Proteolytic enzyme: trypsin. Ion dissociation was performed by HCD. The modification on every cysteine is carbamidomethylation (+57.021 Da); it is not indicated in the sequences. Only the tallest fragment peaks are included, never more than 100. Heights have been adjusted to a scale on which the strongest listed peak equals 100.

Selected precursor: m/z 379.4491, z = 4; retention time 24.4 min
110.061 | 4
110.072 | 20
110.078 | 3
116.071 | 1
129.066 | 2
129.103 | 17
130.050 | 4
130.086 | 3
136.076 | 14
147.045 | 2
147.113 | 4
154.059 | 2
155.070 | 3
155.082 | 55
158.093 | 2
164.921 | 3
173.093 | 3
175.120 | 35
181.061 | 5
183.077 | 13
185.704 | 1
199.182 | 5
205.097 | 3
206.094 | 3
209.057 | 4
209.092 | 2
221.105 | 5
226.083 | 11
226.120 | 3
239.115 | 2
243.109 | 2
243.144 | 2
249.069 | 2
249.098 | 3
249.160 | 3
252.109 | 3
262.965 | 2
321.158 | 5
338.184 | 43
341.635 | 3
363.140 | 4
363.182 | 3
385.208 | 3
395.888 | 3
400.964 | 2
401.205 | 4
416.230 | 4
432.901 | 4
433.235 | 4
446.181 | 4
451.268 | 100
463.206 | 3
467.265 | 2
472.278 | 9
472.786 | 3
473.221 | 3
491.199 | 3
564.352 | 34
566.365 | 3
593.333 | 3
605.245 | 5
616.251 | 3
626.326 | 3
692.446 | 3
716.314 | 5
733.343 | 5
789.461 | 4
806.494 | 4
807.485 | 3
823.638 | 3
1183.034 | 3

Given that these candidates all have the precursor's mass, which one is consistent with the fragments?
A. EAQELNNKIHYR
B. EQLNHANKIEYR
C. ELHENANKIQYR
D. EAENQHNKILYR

Answer: D
b and y ions matched in the spectrum: 2 for A, 2 for B, 2 for C and 9 for D.

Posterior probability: 99%
Ion assignments: y1 175.120, y2 338.184, y3 451.268, y4 564.352, y5 692.446, y6 806.494, y7^2 472.278, y9^2 593.333, y9^3 395.888, y1-NH3 158.093, y2-NH3 321.158, y6-NH3 789.461, b2-H2O 183.077, a2 173.093, internal NQ 243.109, internal NK 243.144, internal HN 252.109, Imm-H 110.072, Imm-Y 136.076